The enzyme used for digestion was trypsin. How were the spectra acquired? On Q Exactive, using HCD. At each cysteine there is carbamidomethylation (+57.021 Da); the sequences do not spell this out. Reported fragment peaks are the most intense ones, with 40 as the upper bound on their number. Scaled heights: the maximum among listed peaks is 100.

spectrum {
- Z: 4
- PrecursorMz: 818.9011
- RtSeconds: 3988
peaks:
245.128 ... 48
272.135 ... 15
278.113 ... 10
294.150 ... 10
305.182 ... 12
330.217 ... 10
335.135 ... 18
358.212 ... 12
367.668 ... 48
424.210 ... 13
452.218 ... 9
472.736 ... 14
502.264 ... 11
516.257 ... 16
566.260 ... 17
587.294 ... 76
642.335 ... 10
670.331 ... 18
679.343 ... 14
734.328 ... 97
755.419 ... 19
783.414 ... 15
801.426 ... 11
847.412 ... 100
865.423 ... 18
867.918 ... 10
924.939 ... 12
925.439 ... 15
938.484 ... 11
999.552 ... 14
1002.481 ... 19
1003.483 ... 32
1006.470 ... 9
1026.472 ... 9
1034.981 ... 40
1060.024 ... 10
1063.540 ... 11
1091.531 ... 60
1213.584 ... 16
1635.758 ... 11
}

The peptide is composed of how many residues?
Length: 27 residues.

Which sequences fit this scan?
RDPFAM(+15.99)LPFIGYNVNDYLQHWLNM(+15.99)GTK
P(correct): 99%

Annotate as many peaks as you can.
305.182 [y3] | 452.218 [y4] | 566.260 [y5] | 679.343 [y6] | 865.423 [y7] | 1002.481 [y8] | 1635.758 [y13] | 867.918 [y14++] | 924.939 [y15++] | 1006.470 [y16++] | 1034.981 [y17++] | 1213.584 [y20++] | 272.135 [b2] | 516.257 [b4] | 587.294 [b5] | 294.150 [b5++] | 734.328 [b6] | 367.668 [b6++] | 847.412 [b7] | 424.210 [b7++] | 472.736 [b8++] | 1091.531 [b9] | 502.264 [y5-CH4SO] | 801.426 [y7-CH4SO] | 938.484 [y8-CH4SO] | 1026.472 [y17-NH3++] | 670.331 [b6-CH4SO] | 783.414 [b7-CH4SO] | 925.439 [b16-NH3++] | 1063.540 [a9] | 245.128 [internal-PF] | 278.113 [internal-YN] | 335.135 [internal-GYN] | 358.212 [internal-LPF]